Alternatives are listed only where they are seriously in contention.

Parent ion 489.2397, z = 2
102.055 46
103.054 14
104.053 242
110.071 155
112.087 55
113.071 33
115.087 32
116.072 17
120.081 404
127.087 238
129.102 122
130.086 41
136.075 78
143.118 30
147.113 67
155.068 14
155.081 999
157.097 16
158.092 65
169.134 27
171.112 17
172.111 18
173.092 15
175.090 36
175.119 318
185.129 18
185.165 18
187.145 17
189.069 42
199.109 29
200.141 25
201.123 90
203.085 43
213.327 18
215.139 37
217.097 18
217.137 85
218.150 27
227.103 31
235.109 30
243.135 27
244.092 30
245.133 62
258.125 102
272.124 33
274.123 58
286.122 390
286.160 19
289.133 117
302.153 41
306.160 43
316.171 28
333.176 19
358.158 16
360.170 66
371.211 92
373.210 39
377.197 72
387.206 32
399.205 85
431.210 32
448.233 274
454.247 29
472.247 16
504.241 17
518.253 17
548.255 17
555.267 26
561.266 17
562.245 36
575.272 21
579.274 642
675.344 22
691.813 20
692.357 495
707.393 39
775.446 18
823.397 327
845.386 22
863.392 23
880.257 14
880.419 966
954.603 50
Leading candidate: PGMLMAAMR
Assignment confidence: 99%
PTMs: none | Calculated monoisotopic mass: 976.4656 Da | Precursor mass error: -0.8 ppm | Bonds covered: 8 of 8 | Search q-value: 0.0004 | Protein match: Dihydroxy-acid dehydratase (ilvD, Q1LEH9) | Location: 127-135 | Taxon: Cupriavidus metallidurans | Precursor neutral mass: 976.465 Da | Termini: one end was not made by the enzyme | Order not shown by the fragments: none
Peaks accounted for: imm(M) at 104.053 | imm(R-NH3) at 112.087 | a2 at 127.087 | b2 at 155.081 | y1-NH3 at 158.092 | internal MA-CO at 175.090 | y1 at 175.119 | internal GM at 189.069 | internal MA at 203.085 | internal ML-CO at 217.137 | internal ML at 245.133 | a3 at 258.125 | internal MAA at 274.123 | b3 at 286.122 | y2-NH3 at 289.133 | internal GML at 302.153 | y2 at 306.160 | internal LMA at 316.171 | y3-NH3 at 360.170 | a4 at 371.211 | y3 at 377.197 | internal LMAA at 387.206 | b4 at 399.205 | y4-NH3 at 431.210 | y4 at 448.233 | y5-NH3 at 562.245 | y5 at 579.274 | y6 at 692.357 | y7 at 823.397 | y8-NH3 at 863.392 | y8 at 880.419

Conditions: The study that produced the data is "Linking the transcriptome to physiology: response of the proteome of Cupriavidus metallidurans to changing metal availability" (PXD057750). Species of origin: Cupriavidus metallidurans CH34. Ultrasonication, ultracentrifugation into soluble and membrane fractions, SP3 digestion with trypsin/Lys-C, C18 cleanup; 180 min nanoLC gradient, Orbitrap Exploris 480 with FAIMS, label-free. Sample conditions: medium: Tris-buffered mineral salt medium with sodium gluconate. The proteins had been digested by trypsin. Data were collected with HCD fragmentation on Orbitrap Exploris 480.